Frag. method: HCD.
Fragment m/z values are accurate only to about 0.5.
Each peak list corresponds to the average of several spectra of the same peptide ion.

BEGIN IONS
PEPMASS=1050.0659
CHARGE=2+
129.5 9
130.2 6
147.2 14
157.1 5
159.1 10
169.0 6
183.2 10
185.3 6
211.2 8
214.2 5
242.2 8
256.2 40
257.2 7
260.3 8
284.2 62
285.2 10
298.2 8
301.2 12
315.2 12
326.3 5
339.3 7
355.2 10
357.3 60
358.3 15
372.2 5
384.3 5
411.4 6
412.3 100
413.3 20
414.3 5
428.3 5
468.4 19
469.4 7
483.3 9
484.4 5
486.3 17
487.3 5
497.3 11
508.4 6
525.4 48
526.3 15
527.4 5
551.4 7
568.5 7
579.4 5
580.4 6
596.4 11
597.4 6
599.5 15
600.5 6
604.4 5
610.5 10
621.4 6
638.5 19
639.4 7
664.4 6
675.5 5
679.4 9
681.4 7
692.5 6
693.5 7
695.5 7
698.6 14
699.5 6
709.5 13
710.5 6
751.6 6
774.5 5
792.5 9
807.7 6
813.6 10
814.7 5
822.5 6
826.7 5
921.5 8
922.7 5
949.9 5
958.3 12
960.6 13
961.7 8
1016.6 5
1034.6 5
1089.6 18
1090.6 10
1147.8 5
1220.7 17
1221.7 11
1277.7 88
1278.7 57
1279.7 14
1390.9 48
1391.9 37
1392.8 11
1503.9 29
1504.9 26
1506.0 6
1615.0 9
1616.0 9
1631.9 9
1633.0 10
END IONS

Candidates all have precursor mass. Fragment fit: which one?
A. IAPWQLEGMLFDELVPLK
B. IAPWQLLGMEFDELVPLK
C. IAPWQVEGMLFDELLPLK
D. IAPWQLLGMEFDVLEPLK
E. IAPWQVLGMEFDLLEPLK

The answer is IAPWQLLGMEFDVLEPLK, option D. The counts of b and y ions that match are 15 for A, 21 for B, 11 for C, 23 for D and 12 for E.

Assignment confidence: very high, 99%
Marked peaks: y1-17 = 130.2, y1 = 147.2, a2 = 157.1, imm. W = 159.1, b2 = 185.3, y2-18 = 242.2, y2 = 260.3, y3-18 = 339.3, y3 = 357.3, y3 M+1 = 358.3, b4 = 468.4, y4 = 486.3, y4 M+1 = 487.3, a5 = 568.5, b5-17 = 579.4, b5 = 596.4, b5 M+1 = 597.4, y5 = 599.5, y5 M+1 = 600.5, b6-17 = 692.5, y6 = 698.6, y6 M+1 = 699.5, b6 = 709.5, b6 M+1 = 710.5, y7 = 813.6, y7 M+1 = 814.7, b7 = 822.5, y16^2 = 958.3, y8 = 960.6, y8 M+1 = 961.7, y9 = 1089.6, y9 M+1 = 1090.6, y10 = 1220.7, y10 M+1 = 1221.7, y11 = 1277.7, y11 M+1 = 1278.7, y12 = 1390.9, y12 M+1 = 1391.9, y13 = 1503.9, y13 M+1 = 1504.9, y14-17 = 1615.0, y14-17 M+1 = 1616.0, y14 = 1631.9, y14 M+1 = 1633.0